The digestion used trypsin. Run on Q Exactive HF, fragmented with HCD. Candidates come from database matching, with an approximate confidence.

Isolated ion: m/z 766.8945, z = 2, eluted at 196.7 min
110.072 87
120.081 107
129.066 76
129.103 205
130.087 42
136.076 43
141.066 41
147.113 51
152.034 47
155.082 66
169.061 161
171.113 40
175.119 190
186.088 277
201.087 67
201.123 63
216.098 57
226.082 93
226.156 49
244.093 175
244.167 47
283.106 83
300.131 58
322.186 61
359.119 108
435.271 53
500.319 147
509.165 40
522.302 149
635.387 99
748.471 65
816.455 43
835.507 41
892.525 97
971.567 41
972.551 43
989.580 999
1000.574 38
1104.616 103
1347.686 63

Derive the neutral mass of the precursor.
From (m/z − 1.00728) × 2 we get 1531.774 Da.

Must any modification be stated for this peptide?
Modifications to report: none.

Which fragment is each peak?
175.119 [y1]; 322.186 [y2]; 435.271 [y3]; 522.302 [y4]; 635.387 [y5]; 748.471 [y6]; 835.507 [y7]; 892.525 [y8]; 989.580 [y9]; 1104.616 [y10]; 1347.686 [y12]; 186.088 [b2]; 300.131 [b3]; 971.567 [y9-H2O]; 972.551 [y9-NH3]; 169.061 [b2-NH3]; 283.106 [b3-NH3]; 155.082 [int. PG]; 201.123 [int. SL]; 216.098 [int. NE-CO]; 226.082 [int. NE-H2O]; 244.093 [int. NE]; 359.119 [int. NED]; 120.081 [imm. F]

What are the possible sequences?
1. GQNEDPGSLLSLFR	99%

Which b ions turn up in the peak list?
b2 and b3.